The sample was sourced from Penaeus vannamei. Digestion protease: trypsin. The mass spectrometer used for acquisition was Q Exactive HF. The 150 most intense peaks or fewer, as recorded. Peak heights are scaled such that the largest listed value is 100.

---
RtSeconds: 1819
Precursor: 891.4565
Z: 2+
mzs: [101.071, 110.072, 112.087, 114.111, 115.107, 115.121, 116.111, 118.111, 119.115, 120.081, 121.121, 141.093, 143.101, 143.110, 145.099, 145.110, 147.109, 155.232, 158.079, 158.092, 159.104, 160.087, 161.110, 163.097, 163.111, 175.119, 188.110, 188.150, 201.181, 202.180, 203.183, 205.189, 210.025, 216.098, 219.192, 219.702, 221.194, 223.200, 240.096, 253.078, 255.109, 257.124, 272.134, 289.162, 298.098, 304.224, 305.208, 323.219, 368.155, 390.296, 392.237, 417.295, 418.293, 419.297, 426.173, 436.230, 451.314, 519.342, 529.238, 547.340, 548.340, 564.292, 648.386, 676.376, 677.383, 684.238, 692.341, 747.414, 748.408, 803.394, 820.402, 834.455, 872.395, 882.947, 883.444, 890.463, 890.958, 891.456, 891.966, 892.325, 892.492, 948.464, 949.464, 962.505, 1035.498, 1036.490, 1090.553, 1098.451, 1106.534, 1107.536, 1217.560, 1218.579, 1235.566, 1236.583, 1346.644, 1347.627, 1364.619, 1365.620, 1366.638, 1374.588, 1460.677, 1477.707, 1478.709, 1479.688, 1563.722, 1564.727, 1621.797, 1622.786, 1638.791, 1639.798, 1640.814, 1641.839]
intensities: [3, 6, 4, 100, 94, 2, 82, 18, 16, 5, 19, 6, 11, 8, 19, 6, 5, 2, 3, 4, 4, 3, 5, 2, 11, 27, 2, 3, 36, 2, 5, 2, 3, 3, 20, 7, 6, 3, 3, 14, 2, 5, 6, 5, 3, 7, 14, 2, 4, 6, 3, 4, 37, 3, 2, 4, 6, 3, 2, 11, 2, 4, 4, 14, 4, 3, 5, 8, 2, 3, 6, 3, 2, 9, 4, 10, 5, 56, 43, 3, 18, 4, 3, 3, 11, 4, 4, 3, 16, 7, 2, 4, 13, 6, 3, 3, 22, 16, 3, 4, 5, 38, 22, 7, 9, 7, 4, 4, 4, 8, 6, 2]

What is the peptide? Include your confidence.
1. [iTRAQ8plex]-LEEASQQQQFNR (99%)

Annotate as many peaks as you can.
114.111 tag reporter
115.107 tag reporter
116.111 tag reporter
891.456 precursor++
891.966 precursor++ 13C
418.293 b1
175.119 y1
1364.619 y11
121.121 tag reporter
118.111 tag reporter
1106.534 y9
1365.620 y11 13C
119.115 tag reporter
676.376 b3
1235.566 y10
547.340 b2
1035.498 y8
882.947 precursor-NH3++
747.414 b4
1107.536 y9 13C
820.402 y6
272.134 y2-NH3
390.296 a1
289.162 y2
692.341 y5
883.444 precursor-NH3++ 13C
948.464 y7
1090.553 b7
648.386 a3
564.292 y4
436.230 y3
158.092 y1-NH3
112.087 immonium R-NH3
677.383 b3 13C
519.342 a2
834.455 b5
949.464 y7 13C
962.505 b6
101.071 immonium Q
419.297 b1 13C
803.394 y6-NH3
1217.560 y10-H2O
115.121 tag reporter
548.340 b2 13C

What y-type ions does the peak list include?
y1, y2, y3, y4, y5, y6, y7, y8, y9, y10 and y11.

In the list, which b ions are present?
b1, b2, b3, b4, b5, b6 and b7.

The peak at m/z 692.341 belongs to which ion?
The peak at m/z 692.341 comes from y5, that is, the last 5 residues (QQFNR), charge 1+.

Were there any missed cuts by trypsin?
None present.